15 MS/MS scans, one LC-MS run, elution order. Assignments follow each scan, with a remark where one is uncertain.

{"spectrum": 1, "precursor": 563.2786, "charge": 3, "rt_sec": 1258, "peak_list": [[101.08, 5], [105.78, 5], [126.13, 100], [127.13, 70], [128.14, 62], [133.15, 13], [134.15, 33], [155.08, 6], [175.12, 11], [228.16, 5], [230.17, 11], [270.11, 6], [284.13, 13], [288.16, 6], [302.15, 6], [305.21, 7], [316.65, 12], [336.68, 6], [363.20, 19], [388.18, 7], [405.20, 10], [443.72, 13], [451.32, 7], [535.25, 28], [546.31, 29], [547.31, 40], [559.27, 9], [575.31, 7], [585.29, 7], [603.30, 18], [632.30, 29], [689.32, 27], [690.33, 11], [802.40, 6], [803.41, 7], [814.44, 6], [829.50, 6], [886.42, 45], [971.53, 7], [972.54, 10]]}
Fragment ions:
b8+	886.42
y6+	632.30
y5+	535.25
y7+	689.32
y3+	363.20
b5+	603.30
int. PAD	284.13
b8++	443.72
y6++	316.65
y1+	175.12
b3+	405.20
b5-H2O+	585.29
b3-NH3+	388.18
int. PGD	270.11
y8+	802.40
b5++	302.15
Best match: Q(-nh3)HRPTPADLGPGDTSR (0.70)

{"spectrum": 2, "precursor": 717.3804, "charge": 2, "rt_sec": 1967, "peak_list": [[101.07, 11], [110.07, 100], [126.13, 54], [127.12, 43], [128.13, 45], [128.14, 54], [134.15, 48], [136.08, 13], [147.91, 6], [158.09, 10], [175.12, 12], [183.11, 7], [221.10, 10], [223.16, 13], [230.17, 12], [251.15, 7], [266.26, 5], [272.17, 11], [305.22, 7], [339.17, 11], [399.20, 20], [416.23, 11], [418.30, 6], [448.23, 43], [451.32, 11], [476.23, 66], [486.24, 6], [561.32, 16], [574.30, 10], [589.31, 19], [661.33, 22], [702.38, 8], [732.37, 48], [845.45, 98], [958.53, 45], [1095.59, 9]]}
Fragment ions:
immonium H	110.07
y9+	845.45
b4+	476.23
y8+	732.37
y10+	958.53
a4+	448.23
y7+	661.33
y4-NH3+	399.20
b5+	589.31
a5+	561.32
int. HI-CO	223.16
y1+	175.12
immonium Q	101.07
y4+	416.23
b3+	339.17
y1-NH3+	158.09
y6+	574.30
y11+	1095.59
int. HI	251.15
a2+	183.11
y5-NH3+	486.24
Best match: Q(-nh3)VQHILASASPSGR (0.40); QVQ(-nh3)HILASASPSGR (0.35)

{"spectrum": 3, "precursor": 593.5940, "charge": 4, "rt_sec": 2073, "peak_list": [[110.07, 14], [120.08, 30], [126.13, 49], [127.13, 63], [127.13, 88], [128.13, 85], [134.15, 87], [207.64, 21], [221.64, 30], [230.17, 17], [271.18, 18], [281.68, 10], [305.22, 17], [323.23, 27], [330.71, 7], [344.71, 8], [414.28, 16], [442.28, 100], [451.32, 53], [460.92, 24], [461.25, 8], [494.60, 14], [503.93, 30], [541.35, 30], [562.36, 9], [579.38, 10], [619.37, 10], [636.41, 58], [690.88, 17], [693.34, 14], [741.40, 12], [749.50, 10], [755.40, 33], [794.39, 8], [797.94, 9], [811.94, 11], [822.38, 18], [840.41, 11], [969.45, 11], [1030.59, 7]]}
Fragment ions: -
Best match: none found

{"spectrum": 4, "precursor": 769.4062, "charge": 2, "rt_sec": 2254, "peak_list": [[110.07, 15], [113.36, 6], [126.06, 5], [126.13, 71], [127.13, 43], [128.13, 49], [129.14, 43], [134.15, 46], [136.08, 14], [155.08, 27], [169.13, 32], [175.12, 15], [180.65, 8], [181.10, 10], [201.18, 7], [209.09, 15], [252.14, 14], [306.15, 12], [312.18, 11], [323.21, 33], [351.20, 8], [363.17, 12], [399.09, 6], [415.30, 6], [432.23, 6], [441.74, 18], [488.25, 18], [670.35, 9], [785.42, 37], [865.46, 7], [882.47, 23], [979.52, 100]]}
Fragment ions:
y9+	979.52
y7+	785.42
y8+	882.47
y8++	441.74
y4+	488.25
y1+	175.12
b2+	209.09
int. PPG	252.14
b3+	306.15
b4+	363.17
a2+	181.10
y6-H2O+	670.35
y8-NH3+	865.46
Best match: Q(-nh3)PPGPVPPPSLPSER (0.70)

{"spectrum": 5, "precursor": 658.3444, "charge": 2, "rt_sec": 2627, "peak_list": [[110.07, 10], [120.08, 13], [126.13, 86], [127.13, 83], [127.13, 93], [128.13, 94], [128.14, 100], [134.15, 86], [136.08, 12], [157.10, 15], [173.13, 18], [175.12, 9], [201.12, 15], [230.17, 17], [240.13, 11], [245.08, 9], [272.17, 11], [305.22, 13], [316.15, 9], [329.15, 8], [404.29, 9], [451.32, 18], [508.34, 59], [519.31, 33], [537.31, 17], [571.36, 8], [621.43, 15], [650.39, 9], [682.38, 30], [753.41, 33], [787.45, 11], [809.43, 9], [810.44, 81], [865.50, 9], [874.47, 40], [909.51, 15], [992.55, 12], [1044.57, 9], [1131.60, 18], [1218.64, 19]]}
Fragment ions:
y8+	874.47
y12+	1218.64
y11+	1131.60
a2+	157.10
y2+	272.17
y1+	175.12
y10+	1044.57
y5+	571.36
b4+	329.15
Best match: PSSGISSEVTVPR (0.90)
Calculated mass: 1314.6779 Da
Protein: Tenascin-R (Tnr, Q8BYI9)
Taxon: Mus musculus
Cleavage: one end was not made by the enzyme

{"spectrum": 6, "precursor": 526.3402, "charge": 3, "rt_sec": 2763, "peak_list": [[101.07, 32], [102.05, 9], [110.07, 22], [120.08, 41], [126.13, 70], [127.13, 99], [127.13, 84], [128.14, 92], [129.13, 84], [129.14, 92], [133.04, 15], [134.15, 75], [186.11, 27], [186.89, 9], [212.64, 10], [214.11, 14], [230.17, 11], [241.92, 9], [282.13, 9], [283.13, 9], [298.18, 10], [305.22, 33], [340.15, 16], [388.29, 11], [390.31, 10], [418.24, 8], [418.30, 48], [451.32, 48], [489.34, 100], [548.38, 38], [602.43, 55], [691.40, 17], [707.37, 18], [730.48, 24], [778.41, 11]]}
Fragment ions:
y8++	489.34
y10++	602.43
Best match: TRDILLLPLRLPR selected as M+1 (0.30)

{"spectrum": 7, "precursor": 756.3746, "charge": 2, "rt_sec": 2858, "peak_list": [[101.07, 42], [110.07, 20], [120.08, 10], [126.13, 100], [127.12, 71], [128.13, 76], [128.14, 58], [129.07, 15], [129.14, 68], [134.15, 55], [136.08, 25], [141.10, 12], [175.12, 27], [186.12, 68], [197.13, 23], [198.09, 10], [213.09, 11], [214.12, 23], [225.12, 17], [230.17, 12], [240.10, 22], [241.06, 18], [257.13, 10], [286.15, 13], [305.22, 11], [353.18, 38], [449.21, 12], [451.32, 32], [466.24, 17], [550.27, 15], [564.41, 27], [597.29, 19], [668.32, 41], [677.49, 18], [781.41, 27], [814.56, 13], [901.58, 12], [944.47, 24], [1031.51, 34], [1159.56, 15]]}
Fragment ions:
immonium Q	101.07
y5+	668.32
b3+	353.18
y8+	1031.51
y6+	781.41
y1+	175.12
immonium Y	136.08
y7+	944.47
a2+	197.13
y4+	597.29
b2+	225.12
y3+	466.24
y9+	1159.56
b5-H2O+	550.27
y2-NH3+	286.15
y3-NH3+	449.21
Best match: Q(-nh3)LQQSYLAMYQR (0.40); QLQ(-nh3)QSYLAMYQR (0.35)

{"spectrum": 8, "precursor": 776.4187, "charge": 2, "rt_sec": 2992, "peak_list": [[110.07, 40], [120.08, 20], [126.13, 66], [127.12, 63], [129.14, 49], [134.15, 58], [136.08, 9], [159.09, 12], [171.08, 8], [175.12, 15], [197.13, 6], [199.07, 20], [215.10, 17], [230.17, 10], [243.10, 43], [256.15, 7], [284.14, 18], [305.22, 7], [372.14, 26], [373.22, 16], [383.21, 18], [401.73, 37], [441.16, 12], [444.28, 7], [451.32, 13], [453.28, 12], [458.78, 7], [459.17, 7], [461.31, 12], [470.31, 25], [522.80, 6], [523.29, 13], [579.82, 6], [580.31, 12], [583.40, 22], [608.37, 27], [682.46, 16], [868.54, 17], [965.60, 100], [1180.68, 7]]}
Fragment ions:
y8+	965.60
b2+	243.10
b3+	372.14
y4+	470.31
y5+	583.40
int. PWV	383.21
a2+	215.10
y7+	868.54
y6+	682.46
y1+	175.12
y4-NH3+	453.28
immonium W	159.09
b4-H2O+	441.16
b4+	459.17
y10+	1180.68
Best match: (+26)-TDESQPWVLPVVR (0.85)
Calculated mass: 1550.8093 Da
Protein: Aspartate aminotransferase, cytoplasmic (Got1, P05201)
Taxon: Mus musculus

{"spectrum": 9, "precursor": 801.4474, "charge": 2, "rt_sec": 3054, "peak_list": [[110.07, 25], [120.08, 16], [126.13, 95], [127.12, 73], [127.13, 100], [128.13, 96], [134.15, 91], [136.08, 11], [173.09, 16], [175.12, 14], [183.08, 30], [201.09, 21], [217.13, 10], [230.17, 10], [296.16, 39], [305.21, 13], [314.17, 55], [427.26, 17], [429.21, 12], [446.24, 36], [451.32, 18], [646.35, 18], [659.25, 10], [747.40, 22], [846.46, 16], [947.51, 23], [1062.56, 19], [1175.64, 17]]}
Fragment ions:
b3+	314.17
b3-H2O+	296.16
y4+	446.24
b2-H2O+	183.08
y9+	947.51
y7+	747.40
b2+	201.09
y10+	1062.56
y6+	646.35
y11+	1175.64
b4+	427.26
a2+	173.09
y8+	846.46
y1+	175.12
y4-NH3+	429.21
Best match: (+26)-SSLLLDTVTSIPSSR (0.85)
Calculated mass: 1600.8672 Da
Protein: Microtubule-associated protein 1A (Map1a, Q9QYR6)
Taxon: Mus musculus

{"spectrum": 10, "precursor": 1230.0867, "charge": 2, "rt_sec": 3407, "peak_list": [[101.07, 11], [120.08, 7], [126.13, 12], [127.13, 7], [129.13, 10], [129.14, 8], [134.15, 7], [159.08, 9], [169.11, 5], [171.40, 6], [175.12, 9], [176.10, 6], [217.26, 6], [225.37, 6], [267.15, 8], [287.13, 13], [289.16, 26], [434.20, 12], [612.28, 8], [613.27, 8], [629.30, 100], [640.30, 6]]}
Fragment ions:
y5+	629.30
y2+	289.16
b3+	287.13
b4+	434.20
immonium Q	101.07
y1+	175.12
b2+	159.08
y5-NH3+	612.28
immonium F	120.08
Best match: TGQFFLSSVTYNLAWDPQDNR (0.90)
Calculated mass: 2458.1553 Da
Protein: DmX-like protein 2 (Dmxl2, Q8BPN8)
Taxon: Mus musculus

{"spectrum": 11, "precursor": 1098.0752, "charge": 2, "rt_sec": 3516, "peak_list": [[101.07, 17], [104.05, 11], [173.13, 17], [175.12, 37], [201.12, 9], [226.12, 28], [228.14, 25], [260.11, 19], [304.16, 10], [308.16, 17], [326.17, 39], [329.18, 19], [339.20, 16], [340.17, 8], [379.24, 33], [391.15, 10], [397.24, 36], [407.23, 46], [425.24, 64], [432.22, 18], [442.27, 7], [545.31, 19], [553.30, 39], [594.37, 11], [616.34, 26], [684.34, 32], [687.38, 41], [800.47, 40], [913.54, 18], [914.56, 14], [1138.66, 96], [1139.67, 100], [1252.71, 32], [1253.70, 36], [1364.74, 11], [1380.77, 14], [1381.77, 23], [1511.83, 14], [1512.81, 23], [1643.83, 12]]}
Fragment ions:
y10+ 13C	1139.67
y10+	1138.66
b4+	425.24
b4-H2O+	407.23
y6+	687.38
y7+	800.47
b3+	326.17
b5+	553.30
y1+	175.12
a4+	397.24
y11+ 13C	1253.70
b6+	684.34
y11+	1252.71
int. PQ	226.12
y5+	616.34
int. VQ	228.14
y12+ 13C	1381.77
int. QM	260.11
y4+	545.31
int. TVQ	329.18
y3+	432.22
y8+	913.54
int. TV-CO	173.13
immonium Q	101.07
b3-H2O+	308.16
int. PQI	339.20
y12+	1380.77
immonium M	104.05
y2+	304.16
int. QMM	391.15
int. TV	201.12
int. QNP	340.17
int. LTVQ	442.27
Best match: Q(-nh3)LTVQMMQNPQILAALQER (0.70)

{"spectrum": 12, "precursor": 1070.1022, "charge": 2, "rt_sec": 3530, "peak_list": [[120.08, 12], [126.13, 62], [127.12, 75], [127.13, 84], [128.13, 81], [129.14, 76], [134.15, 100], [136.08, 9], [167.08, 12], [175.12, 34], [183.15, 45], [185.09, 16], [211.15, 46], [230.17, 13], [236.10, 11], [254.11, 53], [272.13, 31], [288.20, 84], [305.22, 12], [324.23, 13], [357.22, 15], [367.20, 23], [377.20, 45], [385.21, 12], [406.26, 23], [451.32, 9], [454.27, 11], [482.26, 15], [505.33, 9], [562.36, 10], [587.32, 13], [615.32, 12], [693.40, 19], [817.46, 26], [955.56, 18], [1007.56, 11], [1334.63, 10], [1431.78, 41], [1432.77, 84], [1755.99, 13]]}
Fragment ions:
y2+	288.20
b3-H2O+	254.11
y13+	1431.78
y1+	175.12
b3+	272.13
y7+	817.46
b4-H2O+	367.20
b2+	185.09
a4+	357.22
b5+	482.26
y10-NH3++	587.32
int. LPI	324.23
b4+	385.21
b2-H2O+	167.08
immonium F	120.08
int. PSGPLY	615.32
a5+	454.27
immonium Y	136.08
Best match: PSSLPILPSGPLYPGLFDIR (0.90)
Calculated mass: 2138.1776 Da
Protein: SH3 and multiple ankyrin repeat domains protein 1 (Shank1, D3YZU1)
Taxon: Mus musculus

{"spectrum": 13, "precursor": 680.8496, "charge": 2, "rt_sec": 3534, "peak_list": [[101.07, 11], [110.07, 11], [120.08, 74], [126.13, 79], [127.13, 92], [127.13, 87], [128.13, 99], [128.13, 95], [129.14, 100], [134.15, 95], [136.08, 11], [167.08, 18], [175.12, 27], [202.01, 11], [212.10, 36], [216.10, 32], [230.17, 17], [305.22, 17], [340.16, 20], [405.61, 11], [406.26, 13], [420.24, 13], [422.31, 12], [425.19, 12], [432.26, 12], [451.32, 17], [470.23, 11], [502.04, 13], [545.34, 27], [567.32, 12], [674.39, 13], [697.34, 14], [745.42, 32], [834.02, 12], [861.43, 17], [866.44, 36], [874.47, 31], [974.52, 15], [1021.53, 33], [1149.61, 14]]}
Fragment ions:
immonium F	120.08
b2+	212.10
y9+	1021.53
y7+	745.42
y8+	874.47
y5+	545.34
y1+	175.12
b3+	340.16
y10+	1149.61
y6+	674.39
y4+	432.26
immonium Q	101.07
Best match: PNQFEAELLSGR (0.99)
Calculated mass: 1359.6783 Da
Protein: Pyridoxal kinase (Pdxk, Q8K183)
Taxon: Mus musculus
Cleavage: one end was not made by the enzyme

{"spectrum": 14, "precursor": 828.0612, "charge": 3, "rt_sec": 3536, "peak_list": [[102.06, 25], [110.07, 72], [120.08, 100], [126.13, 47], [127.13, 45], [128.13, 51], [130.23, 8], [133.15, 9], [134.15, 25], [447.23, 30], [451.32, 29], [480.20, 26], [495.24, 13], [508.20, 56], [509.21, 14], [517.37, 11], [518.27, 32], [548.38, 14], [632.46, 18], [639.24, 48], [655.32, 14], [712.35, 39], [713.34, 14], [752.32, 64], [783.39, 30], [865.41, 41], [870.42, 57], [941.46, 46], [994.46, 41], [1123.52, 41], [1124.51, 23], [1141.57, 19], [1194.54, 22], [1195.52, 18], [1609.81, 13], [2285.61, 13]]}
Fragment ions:
immonium F	120.08
immonium H	110.07
b6+	752.32
y9+	870.42
b4+	508.20
b5+	639.24
y10+	941.46
b8+	994.46
b7+	865.41
y7+	712.35
y5+	518.27
y8+	783.39
y4+	447.23
immonium E	102.06
b10+	1194.54
y12+	1141.57
y6+	655.32
Best match: Q(-nh3)QMHMLLEEAFSLASAGHAGQSR (0.35); QQ(-nh3)MHMLLEEAFSLASAGHAGQSR (0.35)

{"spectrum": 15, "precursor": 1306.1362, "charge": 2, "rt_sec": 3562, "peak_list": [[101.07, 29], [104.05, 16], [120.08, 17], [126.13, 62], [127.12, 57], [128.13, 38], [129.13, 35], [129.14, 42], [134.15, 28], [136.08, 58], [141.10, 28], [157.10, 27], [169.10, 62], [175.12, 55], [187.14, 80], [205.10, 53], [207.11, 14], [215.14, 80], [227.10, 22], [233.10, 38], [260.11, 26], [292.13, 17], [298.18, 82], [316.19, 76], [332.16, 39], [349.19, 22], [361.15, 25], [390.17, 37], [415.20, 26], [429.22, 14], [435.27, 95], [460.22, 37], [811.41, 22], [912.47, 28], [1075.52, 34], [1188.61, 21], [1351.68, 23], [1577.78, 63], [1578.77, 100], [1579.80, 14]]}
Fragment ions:
y13+ 13C	1578.77
y3+	435.27
b3-H2O+	298.18
b2+	215.14
a2+	187.14
b3+	316.19
y13+	1577.78
int. PA	169.10
immonium Y	136.08
y1+	175.12
int. TM-CO	205.10
int. PAY	332.16
int. TM	233.10
int. QPAY	460.22
int. PEY	390.17
y9+	1075.52
immonium Q	101.07
int. PA-CO	141.10
y8+	912.47
int. MQ	260.11
int. TMQ	361.15
y11+	1351.68
y7+	811.41
int. PE	227.10
y10+	1188.61
immonium F	120.08
int. YQ	292.13
immonium M	104.05
b4-H2O+	429.22
Best match: TLTMQPAYQPEYLYTGGFDFLR (0.90)
Calculated mass: 2610.2465 Da
Protein: Protein furry homolog (Fry, E9Q8I9)
Taxon: Mus musculus

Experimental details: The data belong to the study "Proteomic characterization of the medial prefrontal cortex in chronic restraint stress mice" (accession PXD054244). Species of origin: Mus musculus. Recorded for this sample: material: medial prefrontal cortex. The enzyme used for digestion was trypsin. Source instrument: Orbitrap Fusion Lumos.